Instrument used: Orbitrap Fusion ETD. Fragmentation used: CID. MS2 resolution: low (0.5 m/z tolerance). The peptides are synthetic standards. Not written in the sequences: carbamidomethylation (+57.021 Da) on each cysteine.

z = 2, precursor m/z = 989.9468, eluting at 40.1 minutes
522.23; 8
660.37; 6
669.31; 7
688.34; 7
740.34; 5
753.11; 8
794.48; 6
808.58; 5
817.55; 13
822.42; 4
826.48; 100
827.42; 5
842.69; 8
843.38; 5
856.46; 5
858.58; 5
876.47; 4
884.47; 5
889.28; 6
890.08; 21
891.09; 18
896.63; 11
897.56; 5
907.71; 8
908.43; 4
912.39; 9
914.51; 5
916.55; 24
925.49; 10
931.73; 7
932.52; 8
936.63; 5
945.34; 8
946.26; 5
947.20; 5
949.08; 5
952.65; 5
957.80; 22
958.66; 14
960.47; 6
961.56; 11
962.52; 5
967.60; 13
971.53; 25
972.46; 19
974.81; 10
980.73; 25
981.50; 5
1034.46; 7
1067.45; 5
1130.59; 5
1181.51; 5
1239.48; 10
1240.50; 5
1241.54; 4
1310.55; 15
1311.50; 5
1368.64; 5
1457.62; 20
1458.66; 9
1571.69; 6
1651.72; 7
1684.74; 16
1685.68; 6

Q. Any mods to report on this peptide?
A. Yes (oxidation on M16).

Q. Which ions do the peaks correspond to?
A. y4 522.23 | y5 +F 669.31 | y6 +A 740.34 | y11 1368.64 | y14 +PGE 1651.72 | y14^2 826.48 | b11 1239.48 | b12 +A 1310.55 | b13 +F 1457.62 | b14 +N 1571.69 | b15 +I 1684.74 | b16^2 +M(ox) 916.55 | y14-H2O^2 817.55 | p-H2O^2 980.73 | b12 13C 1311.50 | b13 13C 1458.66 | b15 13C 1685.68

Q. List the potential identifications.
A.
  VVEPGEQEHSFAFNIM(ox)E | confident

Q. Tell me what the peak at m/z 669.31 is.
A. At m/z 669.31: y5, corresponding to the last 5 residues (FNIME), charge 1+.

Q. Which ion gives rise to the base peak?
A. The peak at m/z 826.48 comes from y14^2, that is, the last 14 residues (PGEQEHSFAFNIME), charge 2+.